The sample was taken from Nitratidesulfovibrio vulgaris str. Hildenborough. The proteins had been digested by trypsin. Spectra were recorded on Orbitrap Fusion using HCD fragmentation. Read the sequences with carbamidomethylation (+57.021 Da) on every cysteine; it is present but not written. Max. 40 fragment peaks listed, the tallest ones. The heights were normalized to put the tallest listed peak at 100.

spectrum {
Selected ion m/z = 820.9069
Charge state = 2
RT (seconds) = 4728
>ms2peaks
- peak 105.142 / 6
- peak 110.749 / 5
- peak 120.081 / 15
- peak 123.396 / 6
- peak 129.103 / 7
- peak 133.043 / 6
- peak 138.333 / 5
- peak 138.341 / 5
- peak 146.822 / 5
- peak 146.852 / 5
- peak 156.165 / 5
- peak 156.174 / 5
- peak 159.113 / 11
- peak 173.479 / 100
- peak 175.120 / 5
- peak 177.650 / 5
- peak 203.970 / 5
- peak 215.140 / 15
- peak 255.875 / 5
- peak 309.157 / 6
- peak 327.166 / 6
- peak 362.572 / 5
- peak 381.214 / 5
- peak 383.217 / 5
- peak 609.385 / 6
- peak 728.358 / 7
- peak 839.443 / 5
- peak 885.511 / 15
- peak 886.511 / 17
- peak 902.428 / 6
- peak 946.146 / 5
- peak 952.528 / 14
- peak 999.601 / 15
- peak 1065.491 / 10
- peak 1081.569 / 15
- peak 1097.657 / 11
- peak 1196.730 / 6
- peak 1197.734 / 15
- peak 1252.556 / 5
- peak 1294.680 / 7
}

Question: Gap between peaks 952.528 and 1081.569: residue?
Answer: Peak-to-peak difference 129.041; matches glutamate (E), residue mass 129.043.

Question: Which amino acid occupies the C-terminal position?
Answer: R, arginine.

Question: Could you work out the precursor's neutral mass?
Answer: Taking the proton mass 1.00728 off the m/z and then multiplying by 2 gives 1639.799 Da.

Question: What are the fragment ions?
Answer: 175.120 is y1; 383.217 is y3; 609.385 is y5; 839.443 is y7; 952.528 is y8; 1081.569 is y9; 1294.680 is y12; 159.113 is a2; 133.043 is Imm-C(cam)

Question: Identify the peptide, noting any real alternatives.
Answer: SVCGGVELDDLLAHR
Confidence in the match: 99%
Other candidates: none in contention